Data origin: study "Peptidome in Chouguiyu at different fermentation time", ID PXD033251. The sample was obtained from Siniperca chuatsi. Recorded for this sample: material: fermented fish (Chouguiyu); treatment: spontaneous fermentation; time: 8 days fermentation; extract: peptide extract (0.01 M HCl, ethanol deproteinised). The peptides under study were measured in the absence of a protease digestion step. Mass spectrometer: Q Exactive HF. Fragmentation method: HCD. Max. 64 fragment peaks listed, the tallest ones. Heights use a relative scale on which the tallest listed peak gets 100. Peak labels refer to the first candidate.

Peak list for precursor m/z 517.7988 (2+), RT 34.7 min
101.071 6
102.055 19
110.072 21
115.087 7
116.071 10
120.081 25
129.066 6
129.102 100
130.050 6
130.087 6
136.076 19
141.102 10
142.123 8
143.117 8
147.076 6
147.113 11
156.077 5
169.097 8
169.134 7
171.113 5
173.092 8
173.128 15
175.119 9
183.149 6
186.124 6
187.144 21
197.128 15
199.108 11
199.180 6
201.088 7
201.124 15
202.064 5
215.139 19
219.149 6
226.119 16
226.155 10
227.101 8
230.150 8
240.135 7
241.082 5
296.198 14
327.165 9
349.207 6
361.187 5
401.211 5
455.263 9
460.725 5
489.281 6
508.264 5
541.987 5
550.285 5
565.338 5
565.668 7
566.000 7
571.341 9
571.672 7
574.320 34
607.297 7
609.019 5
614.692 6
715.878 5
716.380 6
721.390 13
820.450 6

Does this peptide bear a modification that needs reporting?
Negative.

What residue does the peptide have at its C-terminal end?
T = threonine.

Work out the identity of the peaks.
mz,ion
349.207,y(3)
574.320,y(5)
721.390,y(6)
820.450,y(7)
215.139,b(2)
102.055,y(1)-H2O
230.150,y(2)-H2O
197.128,b(2)-H2O
296.198,b(3)-H2O
187.144,a(2)
327.165,internal-PQT
455.263,internal-PQTK
101.071,imm. Q
120.081,imm. F

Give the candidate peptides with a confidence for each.
LTVFPQTKT (prob. 0.99)